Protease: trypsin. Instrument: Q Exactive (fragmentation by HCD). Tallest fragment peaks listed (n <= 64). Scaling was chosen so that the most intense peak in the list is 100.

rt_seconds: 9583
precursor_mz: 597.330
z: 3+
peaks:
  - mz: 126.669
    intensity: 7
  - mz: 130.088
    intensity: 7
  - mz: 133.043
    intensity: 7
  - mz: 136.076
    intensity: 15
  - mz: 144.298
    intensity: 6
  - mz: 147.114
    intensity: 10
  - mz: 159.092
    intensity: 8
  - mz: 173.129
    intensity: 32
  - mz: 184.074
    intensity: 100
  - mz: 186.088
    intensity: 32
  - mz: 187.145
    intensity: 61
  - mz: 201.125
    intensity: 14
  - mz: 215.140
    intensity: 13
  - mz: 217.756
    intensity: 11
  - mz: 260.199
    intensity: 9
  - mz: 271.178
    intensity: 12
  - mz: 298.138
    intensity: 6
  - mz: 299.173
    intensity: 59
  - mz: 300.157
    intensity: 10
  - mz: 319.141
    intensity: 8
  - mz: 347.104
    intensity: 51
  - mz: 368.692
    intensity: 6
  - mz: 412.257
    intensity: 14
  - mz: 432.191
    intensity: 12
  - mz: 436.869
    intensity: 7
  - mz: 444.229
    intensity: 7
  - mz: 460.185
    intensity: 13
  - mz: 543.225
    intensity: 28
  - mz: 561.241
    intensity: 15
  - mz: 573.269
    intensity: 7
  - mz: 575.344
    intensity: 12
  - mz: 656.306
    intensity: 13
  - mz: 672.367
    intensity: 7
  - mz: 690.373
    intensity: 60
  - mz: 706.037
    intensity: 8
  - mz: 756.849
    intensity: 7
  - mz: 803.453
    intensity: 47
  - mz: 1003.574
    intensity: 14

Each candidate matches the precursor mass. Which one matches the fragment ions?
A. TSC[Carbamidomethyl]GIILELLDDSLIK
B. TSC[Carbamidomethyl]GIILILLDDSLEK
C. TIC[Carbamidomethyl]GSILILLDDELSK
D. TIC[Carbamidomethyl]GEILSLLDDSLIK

D: TIC[Carbamidomethyl]GEILSLLDDSLIK.

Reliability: confident
Fragment annotation: 130.088 = y1-NH3; 133.043 = immonium C(cam); 147.114 = y1; 173.129 = int LS-CO; 187.145 = y3++; 201.125 = int LS; 215.140 = b2; 260.199 = y2; 300.157 = int GEI; 347.104 = int C[Carbamidomethyl]GE; 432.191 = b4; 460.185 = int IC[Carbamidomethyl]GE; 543.225 = b5-H2O; 561.241 = b5; 575.344 = y5; 656.306 = b6-H2O; 672.367 = y6-H2O; 690.373 = y6; 803.453 = y7; 1003.574 = y9